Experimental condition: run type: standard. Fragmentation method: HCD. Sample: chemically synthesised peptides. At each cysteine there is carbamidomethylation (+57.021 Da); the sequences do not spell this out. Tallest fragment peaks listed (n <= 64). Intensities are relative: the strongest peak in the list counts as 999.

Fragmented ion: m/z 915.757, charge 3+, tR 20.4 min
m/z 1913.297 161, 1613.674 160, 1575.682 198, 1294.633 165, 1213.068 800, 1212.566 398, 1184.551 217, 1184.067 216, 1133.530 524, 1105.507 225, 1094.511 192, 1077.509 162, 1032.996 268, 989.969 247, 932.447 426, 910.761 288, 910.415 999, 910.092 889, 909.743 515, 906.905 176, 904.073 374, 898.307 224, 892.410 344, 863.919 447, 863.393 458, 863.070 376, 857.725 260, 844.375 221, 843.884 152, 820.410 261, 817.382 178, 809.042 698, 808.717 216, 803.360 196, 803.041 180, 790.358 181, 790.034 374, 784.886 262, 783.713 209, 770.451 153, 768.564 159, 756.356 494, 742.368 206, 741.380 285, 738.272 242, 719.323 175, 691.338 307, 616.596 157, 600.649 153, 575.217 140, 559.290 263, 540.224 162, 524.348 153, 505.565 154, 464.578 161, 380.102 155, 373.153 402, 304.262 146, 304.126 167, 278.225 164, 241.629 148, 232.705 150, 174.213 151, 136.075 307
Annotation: {"y4+": 559.29, "y6+ +ED": 803.36, "y13++": 741.38, "y14++ +S": 784.89, "y15++ +A": 820.41, "y16++ +S": 863.92, "y17++ +H": 932.45, "y19++ +SN": 1033.00, "y22++ +GGS": 1133.53, "y23++ +T": 1184.07, "y24++ +G": 1212.57, "y24+++": 808.72, "y25+++ +Y": 863.07, "b3-H2O+": 304.13, "b20-NH3++": 906.91, "precursor-H2O+++": 909.74, "precursor-NH3+++": 910.09, "imm. Y": 136.08, "y24++ 13C": 1213.07}
Top hit: ASYGTGGSSNHSASPSPRGALEDQQQR (good)
Formula: C110H173N39O44 | Calculated monoisotopic mass: 2744.2499 Da | Matched intensity: 39% | Bonds covered: 12 of 26